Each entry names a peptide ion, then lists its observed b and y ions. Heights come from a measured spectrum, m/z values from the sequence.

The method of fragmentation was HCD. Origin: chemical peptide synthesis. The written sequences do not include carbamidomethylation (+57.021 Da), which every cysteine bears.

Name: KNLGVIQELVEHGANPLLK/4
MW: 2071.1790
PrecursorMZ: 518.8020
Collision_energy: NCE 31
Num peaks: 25
147.113 167 y1
260.197 122 y2
356.229 73 b3
413.251 117 b4
425.251 200 y8++
441.756 14 b8++
470.334 82 y4
489.772 102 y9++
512.319 999 b5
520.963 19 y14+++
539.306 228 y10++
584.377 24 y5
595.848 246 y11++
625.403 241 b6
655.414 29 y6
660.370 358 y12++
712.435 222 y7
724.399 228 y13++
753.462 37 b7
780.941 21 y14++
849.494 151 y8
882.504 42 b8
978.537 121 y9
1077.605 48 y10
1190.689 18 y11

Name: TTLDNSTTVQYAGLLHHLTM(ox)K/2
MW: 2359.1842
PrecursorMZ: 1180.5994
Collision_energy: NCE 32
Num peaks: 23
147.113 203 y1
203.103 695 b2
294.148 409 y2
395.196 899 y3
431.214 536 b4
508.280 539 y4
545.257 412 b5
632.289 388 b6
645.339 966 y5
782.398 960 y6
895.482 637 y7
908.475 217 y16++
965.496 428 y17++
1008.566 205 y8
1065.587 999 y9
1079.552 189 y19++
1136.625 847 y10
1299.688 965 y11
1427.746 803 y12
1526.815 530 y13
1627.862 309 y14
1715.860 179 b16
1728.910 310 y15

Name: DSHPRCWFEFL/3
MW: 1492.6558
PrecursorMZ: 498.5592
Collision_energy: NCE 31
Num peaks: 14
132.102 594 y1
203.066 10 b2
279.170 362 y2
340.125 292 b3
377.158 57 b6++
470.198 274 b7++
543.732 459 b8++
593.279 20 b5
608.254 999 b9++
681.788 155 b10++
753.310 58 b6
939.389 131 b7
1086.457 85 b8
1215.500 207 b9

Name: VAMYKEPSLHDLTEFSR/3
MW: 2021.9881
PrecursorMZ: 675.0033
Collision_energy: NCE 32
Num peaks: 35
171.113 622 b2
175.119 124 y1
262.151 51 y2
302.153 250 b3
409.219 211 y3
465.217 46 b4
502.743 587 y8++
538.262 149 y4
559.285 103 y9++
578.795 37 b10++
593.312 27 b5
602.801 69 y10++
636.308 182 b11++
639.310 423 y5
651.328 999 y11++
692.850 26 b12++
715.849 146 y12++
722.354 112 b6
743.374 19 b13++
752.394 484 y6
779.897 392 y13++
807.895 10 b14++
861.428 335 y14++
867.421 775 y7
881.429 9 b15++
906.439 33 b8
926.949 175 y15++
962.467 86 y16++
1004.480 304 y8
1019.523 109 b9
1117.564 51 y9
1204.596 57 y10
1301.648 375 y11
1430.691 67 y12
1558.786 9 y13

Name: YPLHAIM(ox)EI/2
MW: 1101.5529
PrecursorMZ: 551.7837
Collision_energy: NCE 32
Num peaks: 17
132.102 787 y1
261.123 280 b2
291.655 80 b5++
348.197 460 b6++
365.184 45 y6++
374.207 41 b3
408.180 283 y3
421.715 633 b7++
470.252 69 y8++
486.236 159 b8++
511.266 406 b4
582.303 857 b5
695.388 999 b6
729.360 166 y6
842.423 947 b7
939.497 237 y8
971.466 657 b8

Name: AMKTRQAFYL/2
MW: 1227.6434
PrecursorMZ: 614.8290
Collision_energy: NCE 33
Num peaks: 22
132.102 169 y1
203.085 145 b2
295.165 565 y2
331.180 16 b3
358.697 76 b6++
394.216 144 b7++
432.228 192 b4
442.234 19 y3
467.750 238 b8++
513.271 21 y4
513.790 203 y8++
549.282 147 b9++
579.310 39 y9++
588.329 105 b5
716.387 143 b6
787.424 358 b7
797.430 136 y6
898.478 609 y7
934.493 999 b8
1026.573 610 y8
1097.556 179 b9
1157.614 32 y9

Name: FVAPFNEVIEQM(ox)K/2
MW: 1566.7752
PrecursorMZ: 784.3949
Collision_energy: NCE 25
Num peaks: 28
147.113 15 y1
247.144 347 b2
294.148 27 y2
318.181 178 b3
415.234 8 b4
422.207 32 y3
503.747 2 y8++
551.249 105 y4
562.302 9 b5
577.282 12 y9++
625.808 999 y10++
661.326 685 y11++
664.333 98 y5
676.345 10 b6
710.861 8 y12++
763.402 74 y6
805.388 14 b7
892.444 45 y7
904.456 15 b8
1006.487 75 y8
1017.540 12 b9
1146.583 6 b10
1153.556 46 y9
1250.609 333 y10
1274.642 3 b11
1321.646 126 y11
1420.714 1 y12
1421.677 4 b12

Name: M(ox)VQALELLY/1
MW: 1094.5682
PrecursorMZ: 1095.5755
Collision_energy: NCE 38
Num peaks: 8
247.111 360 b2
375.170 999 b3
446.207 560 b4
537.292 34 y4
559.291 120 b5
650.376 5 y5
688.333 66 b6
914.502 4 b8

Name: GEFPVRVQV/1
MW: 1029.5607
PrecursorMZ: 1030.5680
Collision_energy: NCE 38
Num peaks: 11
187.071 394 b2
246.145 114 y2
334.140 723 b3
431.193 489 b4
501.314 221 y4
530.261 111 b5
686.362 894 b6
697.436 373 y6
785.430 126 b7
844.504 999 y7
913.489 71 b8

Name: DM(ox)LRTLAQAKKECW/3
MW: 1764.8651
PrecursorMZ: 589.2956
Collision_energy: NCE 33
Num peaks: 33
205.097 999 y1
263.070 345 b2
266.631 76 b4++
317.155 200 b5++
365.128 501 y2
373.697 234 b6++
375.684 148 y5++
409.215 376 b7++
411.202 323 y6++
473.245 220 b8++
475.232 188 y7++
494.170 42 y3
508.763 46 b9++
510.750 267 y8++
532.255 129 b4
572.811 25 b10++
617.816 76 y10++
622.265 526 y4
633.302 414 b5
636.858 171 b11++
695.867 138 y11++
701.380 374 b12++
746.387 537 b6
750.360 588 y5
752.409 295 y12++
781.395 442 b13++
817.424 756 b7
821.397 699 y6
945.482 158 b8
949.456 136 y7
1016.519 135 b9
1020.493 112 y8
1144.614 30 b10

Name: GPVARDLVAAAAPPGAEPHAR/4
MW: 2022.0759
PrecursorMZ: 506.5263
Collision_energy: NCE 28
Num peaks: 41
155.081 13 b2
175.119 10 y1
240.638 21 y4++
246.156 4 y2
254.150 5 b3
278.812 3 y8+++
298.661 2 b6++
305.159 2 y5++
311.163 124 y9+++
325.187 4 b4
334.842 9 y10+++
355.203 20 b7++
369.188 5 y7++
383.215 4 y3
404.737 19 b8++
417.714 217 y8++
440.256 51 b9++
466.241 999 y9++
475.775 82 b10++
480.268 60 y4
481.288 18 b5
501.759 47 y10++
511.293 44 b11++
537.278 7 y11++
546.812 5 b12++
572.797 9 y12++
596.315 12 b6
608.315 7 y13++
609.310 13 y5
657.849 2 y14++
680.347 12 y6
709.399 60 b7
737.369 41 y7
808.468 72 b8
834.422 144 y8
879.505 58 b9
931.474 54 y9
950.542 32 b10
1002.512 3 y10
1021.579 17 b11
1092.616 23 b12

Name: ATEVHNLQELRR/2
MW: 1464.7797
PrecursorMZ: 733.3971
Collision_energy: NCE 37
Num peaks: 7
175.119 999 y1
302.135 213 b3
533.299 393 y8++
538.262 207 b5
573.347 150 y4
582.833 314 y9++
928.532 207 y7

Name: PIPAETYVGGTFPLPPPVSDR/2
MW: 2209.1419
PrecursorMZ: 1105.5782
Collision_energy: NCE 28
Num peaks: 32
175.119 62 y1
211.144 71 b2
290.146 26 y2
308.197 15 b3
377.178 65 y3
379.234 34 b4
508.277 71 b5
573.299 77 y5
609.324 57 b6
670.352 165 y6
670.354 165 y13++
767.405 999 y7
772.388 107 b7
871.456 154 b8
880.489 26 y8
928.477 49 b9
977.541 578 y9
985.499 30 b10
1000.510 589 y19++
1057.052 23 y20++
1086.547 48 b11
1124.610 187 y10
1225.658 72 y11
1233.615 168 b12
1282.679 124 y12
1330.668 24 b13
1339.700 428 y13
1438.769 158 y14
1443.752 112 b14
1540.805 9 b15
1601.832 40 y15
1702.880 17 y16

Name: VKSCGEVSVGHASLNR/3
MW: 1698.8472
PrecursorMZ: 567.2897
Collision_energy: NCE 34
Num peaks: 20
175.119 346 y1
228.171 277 b2
315.203 120 b3
349.191 275 y6++
377.701 331 y7++
470.752 128 y9++
489.278 542 y4
520.286 115 y10++
560.315 877 y5
613.318 287 y12++
693.333 181 y13++
697.374 320 y6
736.849 883 y14++
754.395 999 y7
800.897 149 y15++
847.398 117 b8
853.464 214 y8
940.496 682 y9
1039.564 235 y10
1225.628 243 y12